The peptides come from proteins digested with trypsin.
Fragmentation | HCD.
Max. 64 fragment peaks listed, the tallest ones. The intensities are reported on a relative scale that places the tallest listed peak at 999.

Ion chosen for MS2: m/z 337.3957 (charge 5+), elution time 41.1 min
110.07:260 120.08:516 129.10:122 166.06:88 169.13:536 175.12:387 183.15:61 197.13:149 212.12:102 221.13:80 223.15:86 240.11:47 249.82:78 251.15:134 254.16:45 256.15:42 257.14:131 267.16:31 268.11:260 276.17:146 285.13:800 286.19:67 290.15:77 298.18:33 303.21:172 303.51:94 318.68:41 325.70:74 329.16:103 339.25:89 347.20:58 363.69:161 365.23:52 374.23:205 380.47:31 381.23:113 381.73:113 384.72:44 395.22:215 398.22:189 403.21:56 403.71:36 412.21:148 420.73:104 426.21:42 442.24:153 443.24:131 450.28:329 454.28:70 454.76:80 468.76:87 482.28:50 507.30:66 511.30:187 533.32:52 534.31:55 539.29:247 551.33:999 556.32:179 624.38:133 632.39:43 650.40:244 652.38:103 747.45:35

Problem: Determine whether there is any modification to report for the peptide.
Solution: No, none.

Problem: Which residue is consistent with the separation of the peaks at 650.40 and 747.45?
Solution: gap=97.05; residue=proline (P); residue mass=97.05

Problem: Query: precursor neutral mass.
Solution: From (m/z − 1.00728) × 5 we get 1681.942 Da.

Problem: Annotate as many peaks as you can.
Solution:
  110.07 Imm-H
  120.08 Imm-F
  169.13 internal PV-CO
  175.12 y1
  197.13 internal PV
  223.15 internal HL-CO
  249.82 y6+++
  251.15 internal HL
  254.16 internal RP
  257.14 a2
  267.16 y4-H2O++
  276.17 y4++
  285.13 b2
  286.19 y2-NH3
  298.18 internal PVT
  303.21 y2
  325.70 y5++
  329.16 internal GDR
  363.69 b6++
  365.23 y6-H2O++
  374.23 y6++
  398.22 b3
  403.21 b7-H2O++
  412.21 b7++
  426.21 internal GDRP
  442.24 internal LGDR
  450.28 y3
  468.76 b8++
  482.28 internal DRPI
  533.32 y4-H2O
  534.31 y4-NH3
  551.33 y4
  632.39 y5-H2O
  650.40 y5
  747.45 y6

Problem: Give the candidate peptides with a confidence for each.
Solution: FHLGDRPIPVTFKR
Match confidence: 0.99

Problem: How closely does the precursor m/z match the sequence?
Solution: Taking 337.3956 as the calculated m/z, the error equals +0.3 ppm.

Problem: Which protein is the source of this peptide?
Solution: TraB domain-containing protein (TRABD, Q9H4I3), residues 186 to 199.